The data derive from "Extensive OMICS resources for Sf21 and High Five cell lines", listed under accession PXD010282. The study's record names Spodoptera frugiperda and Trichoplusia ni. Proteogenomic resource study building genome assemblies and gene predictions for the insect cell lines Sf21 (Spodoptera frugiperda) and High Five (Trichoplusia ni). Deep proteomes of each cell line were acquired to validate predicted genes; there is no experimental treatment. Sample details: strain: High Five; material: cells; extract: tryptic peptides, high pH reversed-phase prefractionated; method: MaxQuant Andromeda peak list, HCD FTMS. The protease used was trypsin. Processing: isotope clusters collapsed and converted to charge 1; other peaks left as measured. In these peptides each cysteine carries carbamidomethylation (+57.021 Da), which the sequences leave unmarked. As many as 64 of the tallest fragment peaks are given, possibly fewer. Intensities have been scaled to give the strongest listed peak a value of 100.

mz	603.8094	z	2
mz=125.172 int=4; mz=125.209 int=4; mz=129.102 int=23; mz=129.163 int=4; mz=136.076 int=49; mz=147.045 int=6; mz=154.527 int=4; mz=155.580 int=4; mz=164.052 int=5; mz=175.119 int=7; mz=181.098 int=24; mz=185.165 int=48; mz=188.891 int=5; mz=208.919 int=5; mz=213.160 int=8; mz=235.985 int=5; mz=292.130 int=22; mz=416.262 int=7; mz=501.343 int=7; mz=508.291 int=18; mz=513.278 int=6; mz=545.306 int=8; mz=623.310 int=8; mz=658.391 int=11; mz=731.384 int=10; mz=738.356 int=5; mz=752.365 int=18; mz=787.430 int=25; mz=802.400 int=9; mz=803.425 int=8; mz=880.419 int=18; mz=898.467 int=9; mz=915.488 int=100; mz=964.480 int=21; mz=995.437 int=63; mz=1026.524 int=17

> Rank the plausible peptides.
1. YQQEIEQLR	firm, 99%

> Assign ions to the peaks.
| m/z | ion |
|---|---|
| 915.488 | y7 |
| 136.076 | Y immonium |
| 787.430 | y6 |
| 292.130 | b2 |
| 1026.524 | y8-NH3 |
| 658.391 | y5 |
| 898.467 | y7-NH3 |
| 545.306 | y4 |
| 175.119 | y1 |
| 416.262 | y3 |
| 513.278 | y8-H2O^2 |

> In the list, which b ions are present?
b2.